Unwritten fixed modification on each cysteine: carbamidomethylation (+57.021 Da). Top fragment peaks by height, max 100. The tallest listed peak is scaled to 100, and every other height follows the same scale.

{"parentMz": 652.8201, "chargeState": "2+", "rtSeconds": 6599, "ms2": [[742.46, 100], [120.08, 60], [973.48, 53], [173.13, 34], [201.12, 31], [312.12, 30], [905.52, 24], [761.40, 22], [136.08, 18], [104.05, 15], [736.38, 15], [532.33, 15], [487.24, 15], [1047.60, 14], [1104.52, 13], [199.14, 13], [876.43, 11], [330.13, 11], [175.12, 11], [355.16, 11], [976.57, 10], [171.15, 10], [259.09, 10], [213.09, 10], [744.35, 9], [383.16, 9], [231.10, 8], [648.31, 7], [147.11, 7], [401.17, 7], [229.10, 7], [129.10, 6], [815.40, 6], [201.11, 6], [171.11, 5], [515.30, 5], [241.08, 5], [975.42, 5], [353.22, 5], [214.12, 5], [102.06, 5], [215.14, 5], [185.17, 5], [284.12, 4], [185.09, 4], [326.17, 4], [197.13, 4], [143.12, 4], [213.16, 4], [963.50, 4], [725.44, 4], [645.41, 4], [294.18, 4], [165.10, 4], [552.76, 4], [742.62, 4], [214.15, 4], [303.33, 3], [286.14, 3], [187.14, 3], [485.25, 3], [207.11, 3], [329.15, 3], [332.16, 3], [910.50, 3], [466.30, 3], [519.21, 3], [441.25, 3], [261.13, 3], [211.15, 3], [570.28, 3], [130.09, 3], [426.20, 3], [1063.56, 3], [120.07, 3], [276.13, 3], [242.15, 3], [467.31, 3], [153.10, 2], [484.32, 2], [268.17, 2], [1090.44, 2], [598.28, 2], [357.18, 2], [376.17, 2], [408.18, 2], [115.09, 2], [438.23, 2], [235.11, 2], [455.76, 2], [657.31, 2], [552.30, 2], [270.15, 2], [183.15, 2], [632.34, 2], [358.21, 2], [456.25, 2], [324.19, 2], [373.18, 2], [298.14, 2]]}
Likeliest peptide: SIMPDLYFYR - firm
Modified residues: none; Elemental formula: C62H89N13O16S; Monoisotopic mass: 1303.6271 Da; Share of listed intensity explained: 36%; Backbone bonds with an ion: 7 of 9; Measured neutral mass: 1303.626 Da; Termini: one end was not made by the enzyme
Explained peaks: 104.05 is immonium M, 120.08 is immonium F, 136.08 is immonium Y, 173.13 is a2+, 175.12 is y1+, 201.12 is b2+, 326.17 is internal PDL, 332.16 is b3+, 485.25 is y3+, 487.24 is y7++, 552.76 is y8++, 648.31 is y4+, 761.40 is y5+, 876.43 is y6+, 973.48 is y7+, 1104.52 is y8+

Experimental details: The digest was prepared with trypsin. Fragmentation by HCD.